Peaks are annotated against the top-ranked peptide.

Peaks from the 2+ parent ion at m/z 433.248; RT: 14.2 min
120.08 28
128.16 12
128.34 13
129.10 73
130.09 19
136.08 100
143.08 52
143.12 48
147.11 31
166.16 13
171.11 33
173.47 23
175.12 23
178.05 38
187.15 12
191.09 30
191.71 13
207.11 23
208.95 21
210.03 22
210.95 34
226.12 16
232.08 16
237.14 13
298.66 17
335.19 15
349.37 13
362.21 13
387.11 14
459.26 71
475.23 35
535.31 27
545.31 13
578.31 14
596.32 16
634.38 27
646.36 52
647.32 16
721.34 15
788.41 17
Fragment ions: 147.11 is y1; 362.21 is y3; 459.26 is y4; 596.32 is y5; 298.66 is y5^2; 171.11 is b2; 129.10 is y1-H2O; 130.09 is y1-NH3; 578.31 is y5-H2O; 143.12 is a2
Candidate: VAVHPNTK
Est. probability: 0.99
Chemical formula: C38H64N12O11; Theoretical neutral mass: 864.4818 Da; From protein: Cytochrome c family protein (KsCSTR_29640, Q1Q5N8); Taxon: Kuenenia stuttgartiensis; Precursor neutral mass: 864.481 Da; Specificity: one end was not made by the enzyme; Order taken from the database: V1-A2, N6-T7

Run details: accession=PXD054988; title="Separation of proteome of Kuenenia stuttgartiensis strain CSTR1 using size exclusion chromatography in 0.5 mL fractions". This sample is of Candidatus Kuenenia stuttgartensis origin. Protein digestion was performed with trypsin. Spectra were acquired by HCD fragmentation; the instrument was Orbitrap Fusion.